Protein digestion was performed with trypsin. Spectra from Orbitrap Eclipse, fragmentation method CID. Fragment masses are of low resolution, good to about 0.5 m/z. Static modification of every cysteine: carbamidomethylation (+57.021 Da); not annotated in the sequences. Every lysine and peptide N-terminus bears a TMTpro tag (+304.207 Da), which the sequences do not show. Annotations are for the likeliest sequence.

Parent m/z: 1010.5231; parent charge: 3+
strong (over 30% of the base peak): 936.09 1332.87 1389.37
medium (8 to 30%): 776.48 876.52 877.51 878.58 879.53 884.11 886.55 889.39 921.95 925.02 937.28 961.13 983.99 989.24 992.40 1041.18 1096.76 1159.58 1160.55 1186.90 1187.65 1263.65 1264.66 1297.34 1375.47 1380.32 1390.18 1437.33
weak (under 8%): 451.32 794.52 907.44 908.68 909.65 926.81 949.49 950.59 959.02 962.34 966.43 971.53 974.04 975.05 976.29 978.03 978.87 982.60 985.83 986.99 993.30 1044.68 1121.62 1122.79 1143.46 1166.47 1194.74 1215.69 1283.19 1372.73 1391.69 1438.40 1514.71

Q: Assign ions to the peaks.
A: 949.49 (y8), 1159.58 (y10 +PI), 1372.73 (y12 +NV), 884.11 (y16^2), 776.48 (b5), 889.39 (b6 +L), 1263.65 (b10), 886.55 (b15^2), 936.09 (b16^2 +V), 1041.18 (b18^2 +PI), 1122.79 (b19^2 +Y), 1186.90 (b20^2 +E), 1215.69 (b21^2 +G), 1297.34 (b22^2 +Y), 1332.87 (b23^2 +A), 1389.37 (b24^2 +L), 961.13 (y18-H2O^2), 877.51 (b15-H2O^2), 1380.32 (b24-H2O^2), 1160.55 (y10 iso1), 1264.66 (b10 iso1)

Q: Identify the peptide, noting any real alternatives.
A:
1. TTGIVLDSGDGVTHNVPIYEGYALPH	high, 99%

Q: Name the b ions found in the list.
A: b5, b6, b10, b15, b16, b18, b19, b20, b21, b22, b23 and b24.